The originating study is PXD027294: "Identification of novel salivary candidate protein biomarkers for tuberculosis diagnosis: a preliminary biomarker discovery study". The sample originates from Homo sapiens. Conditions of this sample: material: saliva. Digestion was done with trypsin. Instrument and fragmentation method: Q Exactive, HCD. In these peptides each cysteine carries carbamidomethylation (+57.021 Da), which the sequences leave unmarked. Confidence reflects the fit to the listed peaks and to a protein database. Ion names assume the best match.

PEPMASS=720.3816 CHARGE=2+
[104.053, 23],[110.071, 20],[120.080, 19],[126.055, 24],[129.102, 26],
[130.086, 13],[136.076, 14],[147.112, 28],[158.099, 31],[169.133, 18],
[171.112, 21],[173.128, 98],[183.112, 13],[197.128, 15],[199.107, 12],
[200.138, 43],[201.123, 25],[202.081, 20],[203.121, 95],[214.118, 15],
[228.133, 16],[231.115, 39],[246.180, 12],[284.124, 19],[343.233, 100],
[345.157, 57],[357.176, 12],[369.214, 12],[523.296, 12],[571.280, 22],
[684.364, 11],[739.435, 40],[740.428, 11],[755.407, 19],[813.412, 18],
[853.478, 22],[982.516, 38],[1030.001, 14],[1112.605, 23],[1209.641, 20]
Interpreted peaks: 343.233 -> y3+ | 203.121 -> a2+ | 345.157 -> b3+ | 200.138 -> int. NI-CO | 739.435 -> y7+ | 231.115 -> b2+ | 982.516 -> y9+ | 147.112 -> y1+ | 129.102 -> y1-H2O+ | 104.053 -> M immonium | 853.478 -> y8+ | 171.112 -> int. GI | 1209.641 -> y11+ | 284.124 -> int. PEG | 169.133 -> int. PV-CO | 228.133 -> int. NI | 197.128 -> int. PV | 214.118 -> int. VN | 130.086 -> y1-NH3+ | 357.176 -> int. NIE | 246.180 -> y2+
Ranking:
#1 MVNIENPEGIPVK - 99%
Modified residues: none
Molecular formula: C63H106N16O20S
Calculated mass: 1438.7490 Da
Precursor mass error: -0.2 ppm
Explained intensity: 62%
Bonds covered: 8 of 12
Protein match: Complement C3 (C3, P01024)
Organism: Homo sapiens